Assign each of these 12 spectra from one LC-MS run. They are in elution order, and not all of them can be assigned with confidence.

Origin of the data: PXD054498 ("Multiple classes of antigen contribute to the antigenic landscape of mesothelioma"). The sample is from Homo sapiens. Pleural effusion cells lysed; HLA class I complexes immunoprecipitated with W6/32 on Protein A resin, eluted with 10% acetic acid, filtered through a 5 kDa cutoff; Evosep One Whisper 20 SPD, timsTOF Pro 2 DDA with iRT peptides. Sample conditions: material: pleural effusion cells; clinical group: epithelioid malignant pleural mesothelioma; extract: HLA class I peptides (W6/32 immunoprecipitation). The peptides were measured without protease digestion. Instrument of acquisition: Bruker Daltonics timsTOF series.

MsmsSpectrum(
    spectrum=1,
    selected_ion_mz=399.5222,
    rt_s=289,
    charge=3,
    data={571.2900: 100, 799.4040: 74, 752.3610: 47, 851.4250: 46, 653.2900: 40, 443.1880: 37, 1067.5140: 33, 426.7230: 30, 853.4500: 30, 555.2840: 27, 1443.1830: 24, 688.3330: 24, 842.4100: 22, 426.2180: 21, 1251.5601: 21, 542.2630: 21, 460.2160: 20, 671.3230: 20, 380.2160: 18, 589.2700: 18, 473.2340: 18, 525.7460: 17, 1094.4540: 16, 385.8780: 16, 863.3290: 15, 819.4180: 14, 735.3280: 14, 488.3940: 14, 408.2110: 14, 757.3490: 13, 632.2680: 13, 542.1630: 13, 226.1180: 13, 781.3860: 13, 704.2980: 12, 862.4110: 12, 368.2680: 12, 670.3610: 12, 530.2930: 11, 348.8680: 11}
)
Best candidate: unknown

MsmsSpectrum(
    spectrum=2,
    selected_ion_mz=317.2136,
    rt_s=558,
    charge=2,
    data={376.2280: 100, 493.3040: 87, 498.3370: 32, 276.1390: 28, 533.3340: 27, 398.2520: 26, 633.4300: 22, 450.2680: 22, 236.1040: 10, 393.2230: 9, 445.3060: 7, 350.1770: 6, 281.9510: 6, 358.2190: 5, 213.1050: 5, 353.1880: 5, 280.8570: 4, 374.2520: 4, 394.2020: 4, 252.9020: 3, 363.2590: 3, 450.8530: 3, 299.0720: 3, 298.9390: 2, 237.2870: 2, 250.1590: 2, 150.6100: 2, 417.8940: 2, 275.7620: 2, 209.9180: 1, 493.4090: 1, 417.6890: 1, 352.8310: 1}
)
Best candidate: not identified

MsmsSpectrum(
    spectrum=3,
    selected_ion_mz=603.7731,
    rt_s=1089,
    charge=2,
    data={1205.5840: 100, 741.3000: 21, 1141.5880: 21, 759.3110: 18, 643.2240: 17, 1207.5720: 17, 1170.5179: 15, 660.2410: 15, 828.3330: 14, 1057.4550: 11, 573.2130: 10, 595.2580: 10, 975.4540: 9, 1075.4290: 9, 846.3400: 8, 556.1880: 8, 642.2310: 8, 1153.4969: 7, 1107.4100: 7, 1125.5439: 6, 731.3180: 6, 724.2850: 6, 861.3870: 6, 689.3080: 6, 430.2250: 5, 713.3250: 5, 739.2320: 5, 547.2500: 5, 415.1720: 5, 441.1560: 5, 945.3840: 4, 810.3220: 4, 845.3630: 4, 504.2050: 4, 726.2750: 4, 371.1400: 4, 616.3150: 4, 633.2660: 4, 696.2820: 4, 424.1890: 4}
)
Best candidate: QEEADSVSQTL
Estimated probability: 95%
Close rivals: none in contention
Explained peaks: b7-H2O+ (741.3000) | b7+ (759.3110) | b6-NH3+ (643.2240) | b6+ (660.2410) | b8-H2O+ (828.3330) | b5+ (573.2130) | precursor-NH3++ (595.2580) | b10+ (1075.4290) | b8+ (846.3400) | b5-NH3+ (556.1880) | b6-H2O+ (642.2310) | a7+ (731.3180) | y4-H2O+ (430.2250) | b4-NH3+ (441.1560) | y6-H2O+ (616.3150)

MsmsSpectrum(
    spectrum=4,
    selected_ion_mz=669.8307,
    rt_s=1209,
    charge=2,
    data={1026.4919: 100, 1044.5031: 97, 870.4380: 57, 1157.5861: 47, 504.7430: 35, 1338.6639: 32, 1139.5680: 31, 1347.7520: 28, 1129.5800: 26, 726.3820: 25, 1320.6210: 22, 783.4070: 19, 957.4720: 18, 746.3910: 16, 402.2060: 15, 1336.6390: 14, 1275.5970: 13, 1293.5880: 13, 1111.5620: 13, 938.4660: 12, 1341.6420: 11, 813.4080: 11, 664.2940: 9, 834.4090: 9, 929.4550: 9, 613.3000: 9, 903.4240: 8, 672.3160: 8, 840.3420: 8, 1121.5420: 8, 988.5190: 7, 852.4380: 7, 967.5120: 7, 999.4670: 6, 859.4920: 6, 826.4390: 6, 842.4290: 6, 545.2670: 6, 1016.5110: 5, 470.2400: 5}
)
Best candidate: SSARPGGLGSSSLY
Estimated probability: 90%
Close rivals: none in contention
Explained peaks: b12-H2O+ (1026.4919) | b12+ (1044.5031) | b10+ (870.4380) | b13+ (1157.5861) | precursor+ (1338.6639) | b13-H2O+ (1139.5680) | a13+ (1129.5800) | b8+ (726.3820) | b9+ (783.4070) | b11+ (957.4720) | b4+ (402.2060) | b7+ (613.3000) | b10-H2O+ (852.4380) | a12+ (1016.5110) | b11-H2O++ (470.2400)

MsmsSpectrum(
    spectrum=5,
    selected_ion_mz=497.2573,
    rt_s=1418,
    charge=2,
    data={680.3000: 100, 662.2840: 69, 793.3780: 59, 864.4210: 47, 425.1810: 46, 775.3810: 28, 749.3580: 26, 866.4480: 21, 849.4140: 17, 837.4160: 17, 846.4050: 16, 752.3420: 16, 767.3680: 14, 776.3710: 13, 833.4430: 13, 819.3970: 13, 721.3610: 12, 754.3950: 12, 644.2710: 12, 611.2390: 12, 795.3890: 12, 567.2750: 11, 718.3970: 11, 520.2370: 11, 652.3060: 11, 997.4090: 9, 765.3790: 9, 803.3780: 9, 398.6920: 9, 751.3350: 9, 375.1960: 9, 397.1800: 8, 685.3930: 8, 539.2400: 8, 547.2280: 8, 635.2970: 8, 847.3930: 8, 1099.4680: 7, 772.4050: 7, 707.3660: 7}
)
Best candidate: none found

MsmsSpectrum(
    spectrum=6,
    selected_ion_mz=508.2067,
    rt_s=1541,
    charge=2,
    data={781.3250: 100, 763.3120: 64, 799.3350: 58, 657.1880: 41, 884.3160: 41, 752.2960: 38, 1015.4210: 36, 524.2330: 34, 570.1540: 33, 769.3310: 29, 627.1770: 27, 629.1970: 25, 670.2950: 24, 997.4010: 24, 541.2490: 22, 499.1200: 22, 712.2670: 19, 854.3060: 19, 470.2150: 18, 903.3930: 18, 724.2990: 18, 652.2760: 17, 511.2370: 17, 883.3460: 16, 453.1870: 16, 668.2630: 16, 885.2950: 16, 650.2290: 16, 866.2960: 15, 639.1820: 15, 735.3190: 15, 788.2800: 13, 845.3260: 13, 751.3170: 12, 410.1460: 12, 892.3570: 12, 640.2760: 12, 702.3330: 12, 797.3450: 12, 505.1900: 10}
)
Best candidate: no confident match

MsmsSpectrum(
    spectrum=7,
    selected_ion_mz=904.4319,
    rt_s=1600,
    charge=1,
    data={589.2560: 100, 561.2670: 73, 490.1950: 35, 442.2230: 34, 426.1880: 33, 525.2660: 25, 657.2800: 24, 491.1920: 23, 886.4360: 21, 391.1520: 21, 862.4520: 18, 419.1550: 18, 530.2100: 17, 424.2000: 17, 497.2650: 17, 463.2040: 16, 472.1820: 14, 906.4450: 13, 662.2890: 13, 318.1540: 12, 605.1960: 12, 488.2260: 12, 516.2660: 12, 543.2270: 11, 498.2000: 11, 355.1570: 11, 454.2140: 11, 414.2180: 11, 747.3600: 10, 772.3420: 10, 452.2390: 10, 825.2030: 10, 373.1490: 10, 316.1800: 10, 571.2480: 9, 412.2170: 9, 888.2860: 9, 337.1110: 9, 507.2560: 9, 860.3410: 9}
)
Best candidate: SPAMTTPSL
Estimated probability: 40%
Close rivals: SQQGSTPSL, 30%
More than one sequence is compatible with the scan.
Explained peaks, assuming the first: b6+ (589.2560) | a6+ (561.2670) | precursor-H2O+ (886.4360) | b5+ (488.2260) | y3+ (316.1800) | b6-H2O+ (571.2480)

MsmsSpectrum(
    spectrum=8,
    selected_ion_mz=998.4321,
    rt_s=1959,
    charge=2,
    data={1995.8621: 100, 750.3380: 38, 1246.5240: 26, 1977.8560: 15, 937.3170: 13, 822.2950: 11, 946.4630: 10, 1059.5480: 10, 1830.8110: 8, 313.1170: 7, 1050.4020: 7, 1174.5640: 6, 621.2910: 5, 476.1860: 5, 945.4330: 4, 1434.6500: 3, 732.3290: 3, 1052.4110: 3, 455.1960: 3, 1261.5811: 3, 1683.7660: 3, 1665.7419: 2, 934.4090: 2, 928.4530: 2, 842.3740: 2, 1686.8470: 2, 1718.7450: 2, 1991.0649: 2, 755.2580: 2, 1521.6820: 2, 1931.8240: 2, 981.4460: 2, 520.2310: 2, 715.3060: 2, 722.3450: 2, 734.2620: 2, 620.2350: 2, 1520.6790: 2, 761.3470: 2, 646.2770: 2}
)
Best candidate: unassigned

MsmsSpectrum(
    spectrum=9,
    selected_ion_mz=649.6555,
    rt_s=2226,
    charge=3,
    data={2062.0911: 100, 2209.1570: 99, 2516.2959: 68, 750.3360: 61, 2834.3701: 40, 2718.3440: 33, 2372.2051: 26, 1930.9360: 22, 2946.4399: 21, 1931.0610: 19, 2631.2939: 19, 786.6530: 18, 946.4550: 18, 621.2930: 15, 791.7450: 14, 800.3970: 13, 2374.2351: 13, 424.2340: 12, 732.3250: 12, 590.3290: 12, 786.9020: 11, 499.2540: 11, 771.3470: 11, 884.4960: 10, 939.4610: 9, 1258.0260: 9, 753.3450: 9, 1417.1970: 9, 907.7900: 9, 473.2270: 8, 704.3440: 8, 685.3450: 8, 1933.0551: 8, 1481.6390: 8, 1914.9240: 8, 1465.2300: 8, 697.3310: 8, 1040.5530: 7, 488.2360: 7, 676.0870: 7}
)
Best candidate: no confident match

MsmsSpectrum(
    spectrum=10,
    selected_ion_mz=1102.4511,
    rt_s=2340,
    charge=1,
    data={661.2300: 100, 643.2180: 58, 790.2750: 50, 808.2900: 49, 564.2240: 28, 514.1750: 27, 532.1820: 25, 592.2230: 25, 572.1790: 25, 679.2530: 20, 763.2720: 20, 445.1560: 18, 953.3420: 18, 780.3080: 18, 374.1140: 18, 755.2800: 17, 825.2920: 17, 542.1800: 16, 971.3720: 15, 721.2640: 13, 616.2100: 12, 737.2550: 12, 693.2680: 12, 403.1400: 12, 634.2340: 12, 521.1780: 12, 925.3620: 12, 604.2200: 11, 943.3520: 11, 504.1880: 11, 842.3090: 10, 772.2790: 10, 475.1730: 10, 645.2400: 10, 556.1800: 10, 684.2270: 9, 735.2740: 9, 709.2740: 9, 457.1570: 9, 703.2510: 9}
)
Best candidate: SEADEEFYL
Estimated probability: 95%
Close rivals: none in contention
Explained peaks: b6+ (661.2300) | b6-H2O+ (643.2180) | b7-H2O+ (790.2750) | b7+ (808.2900) | b5-H2O+ (514.1750) | b5+ (532.1820) | internal-EADE (445.1560) | b8-H2O+ (953.3420) | internal-DEE (374.1140) | b4+ (403.1400) | internal-DEEF (521.1780) | a5+ (504.1880)

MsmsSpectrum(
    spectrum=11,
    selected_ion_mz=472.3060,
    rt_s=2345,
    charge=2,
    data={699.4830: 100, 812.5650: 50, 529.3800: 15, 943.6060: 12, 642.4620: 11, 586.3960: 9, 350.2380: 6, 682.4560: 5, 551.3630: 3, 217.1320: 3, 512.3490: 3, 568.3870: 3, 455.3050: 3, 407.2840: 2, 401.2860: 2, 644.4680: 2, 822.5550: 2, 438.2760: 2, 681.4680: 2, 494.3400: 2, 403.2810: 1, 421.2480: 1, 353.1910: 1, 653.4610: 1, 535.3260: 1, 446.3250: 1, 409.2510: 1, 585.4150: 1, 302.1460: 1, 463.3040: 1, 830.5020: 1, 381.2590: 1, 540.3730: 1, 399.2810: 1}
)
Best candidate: IMLGLKRL
Estimated probability: 95%
Close rivals: none in contention
Explained peaks: y6+ (699.4830) | y4+ (529.3800) | precursor+ (943.6060) | y5+ (586.3960) | y6++ (350.2380) | y6-NH3+ (682.4560) | a2+ (217.1320) | y4-NH3+ (512.3490) | internal-GLKR (455.3050) | internal-MLG (302.1460) | precursor-H2O++ (463.3040) | y7+ (830.5020) | y3-NH3+ (399.2810)

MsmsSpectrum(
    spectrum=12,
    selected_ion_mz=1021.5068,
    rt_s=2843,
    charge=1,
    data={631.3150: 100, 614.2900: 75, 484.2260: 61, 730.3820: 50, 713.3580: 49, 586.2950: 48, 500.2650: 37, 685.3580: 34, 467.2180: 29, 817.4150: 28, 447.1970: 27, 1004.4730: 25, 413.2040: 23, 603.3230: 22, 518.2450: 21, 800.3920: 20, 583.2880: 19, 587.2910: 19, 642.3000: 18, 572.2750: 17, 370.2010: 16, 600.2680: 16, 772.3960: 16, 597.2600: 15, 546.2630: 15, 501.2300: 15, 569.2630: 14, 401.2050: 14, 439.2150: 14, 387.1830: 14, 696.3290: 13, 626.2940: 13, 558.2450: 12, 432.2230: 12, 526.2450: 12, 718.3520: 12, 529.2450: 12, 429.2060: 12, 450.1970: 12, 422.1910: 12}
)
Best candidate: ALNANFVSW
Estimated probability: 90%
Close rivals: none in contention
Explained peaks: b6+ (631.3150) | b6-NH3+ (614.2900) | b7+ (730.3820) | b7-NH3+ (713.3580) | b5-NH3+ (467.2180) | b8+ (817.4150) | internal-NANF (447.1970) | precursor-NH3+ (1004.4730) | a6+ (603.3230) | b8-NH3+ (800.3920) | b4+ (370.2010) | internal-ANFV (432.2230)